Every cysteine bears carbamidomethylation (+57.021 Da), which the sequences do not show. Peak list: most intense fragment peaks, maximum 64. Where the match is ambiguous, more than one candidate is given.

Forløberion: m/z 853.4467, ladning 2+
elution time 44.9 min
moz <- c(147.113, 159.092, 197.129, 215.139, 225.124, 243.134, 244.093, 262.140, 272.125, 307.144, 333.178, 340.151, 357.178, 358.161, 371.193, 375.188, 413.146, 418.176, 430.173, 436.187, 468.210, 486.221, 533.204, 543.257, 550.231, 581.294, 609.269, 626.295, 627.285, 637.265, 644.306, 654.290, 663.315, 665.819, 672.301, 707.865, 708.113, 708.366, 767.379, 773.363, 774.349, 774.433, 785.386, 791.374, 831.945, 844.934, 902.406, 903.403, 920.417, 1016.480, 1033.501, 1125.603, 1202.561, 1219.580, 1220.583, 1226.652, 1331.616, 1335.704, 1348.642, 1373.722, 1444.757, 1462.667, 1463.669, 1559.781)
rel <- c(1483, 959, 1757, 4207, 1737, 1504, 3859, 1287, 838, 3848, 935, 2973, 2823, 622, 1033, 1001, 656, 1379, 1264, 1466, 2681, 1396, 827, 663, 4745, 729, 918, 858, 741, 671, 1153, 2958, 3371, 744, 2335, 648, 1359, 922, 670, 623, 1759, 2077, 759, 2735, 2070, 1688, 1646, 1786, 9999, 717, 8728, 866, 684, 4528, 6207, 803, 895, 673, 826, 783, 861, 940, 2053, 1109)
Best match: [Carbamyl]-DIVNGLRSVQTFADK - outside chance
What each peak is: 147.113 is y1, 262.140 is y2, 333.178 is y3, 581.294 is y5, 1335.704 is y12, 774.433 is y14++, 272.125 is b2, 371.193 is b3, 1125.603 is b10, 1226.652 is b11, 1373.722 is b12, 1444.757 is b13, 1559.781 is b14, 468.210 is b4-NH3, 844.934 is precursor-NH3++

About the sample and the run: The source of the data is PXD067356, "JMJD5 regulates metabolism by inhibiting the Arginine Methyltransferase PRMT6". Species listed for the study: Homo sapiens and Mus musculus. The sample: genotype: JMJD5 wild type. Protein digestion was performed with trypsin. Acquired on Orbitrap Fusion Lumos with HCD.